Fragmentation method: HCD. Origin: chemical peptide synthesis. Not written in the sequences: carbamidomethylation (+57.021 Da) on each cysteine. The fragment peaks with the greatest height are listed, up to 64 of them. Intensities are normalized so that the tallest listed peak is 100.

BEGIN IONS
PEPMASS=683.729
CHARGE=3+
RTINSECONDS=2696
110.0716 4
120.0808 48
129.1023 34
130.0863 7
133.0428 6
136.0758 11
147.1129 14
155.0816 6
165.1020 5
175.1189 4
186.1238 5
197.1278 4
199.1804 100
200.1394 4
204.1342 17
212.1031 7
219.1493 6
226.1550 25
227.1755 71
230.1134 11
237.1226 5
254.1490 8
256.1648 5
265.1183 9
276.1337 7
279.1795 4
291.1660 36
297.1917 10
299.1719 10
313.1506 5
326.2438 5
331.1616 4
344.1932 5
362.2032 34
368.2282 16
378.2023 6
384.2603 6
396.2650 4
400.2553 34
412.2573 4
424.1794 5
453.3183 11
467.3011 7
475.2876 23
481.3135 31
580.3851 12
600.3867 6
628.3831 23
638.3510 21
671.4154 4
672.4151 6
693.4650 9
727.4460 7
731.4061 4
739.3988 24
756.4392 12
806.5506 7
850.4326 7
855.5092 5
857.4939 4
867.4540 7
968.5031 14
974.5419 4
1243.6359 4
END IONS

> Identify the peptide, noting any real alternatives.
LIVPKAAIFQTQTYLASGK - high, 99%

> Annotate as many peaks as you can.
120.0808 [imm(F)] | 129.1023 [y1-18] | 130.0863 [y1-17] | 136.0758 [imm(Y)] | 147.1129 [y1] | 186.1238 [y2-18] | 197.1278 [int(VP)] | 199.1804 [a2] | 200.1394 [int(KA)] | 204.1342 [y2] | 212.1031 [int(QT-18)] | 226.1550 [int(PK)] | 227.1755 [b2] | 230.1134 [int(QT)] | 237.1226 [int(TY-28)] | 256.1648 [int(AAI)] | 265.1183 [int(TY)] | 276.1337 [int(FQ)] | 291.1660 [y3] | 297.1917 [int(PKA)] | 313.1506 [int(TQT-18)] | 326.2438 [b3] | 331.1616 [int(TQT)] | 344.1932 [y4-18] | 362.2032 [y4] | 368.2282 [int(PKAA)] | 378.2023 [int(TYL)] | 384.2603 [int(KAAI)] | 475.2876 [y5] | 481.3135 [int(PKAAI)] | 628.3831 [int(PKAAIF)] | 638.3510 [y6] | 693.4650 [b7] | 739.3988 [y7] | 806.5506 [b8] | 850.4326 [y8-17] | 867.4540 [y8] | 968.5031 [y9] | 1243.6359 [y11]

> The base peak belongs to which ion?
Peak at m/z 199.1804, assigned a2: the first 2 residues (LI), charge 1+, minus CO.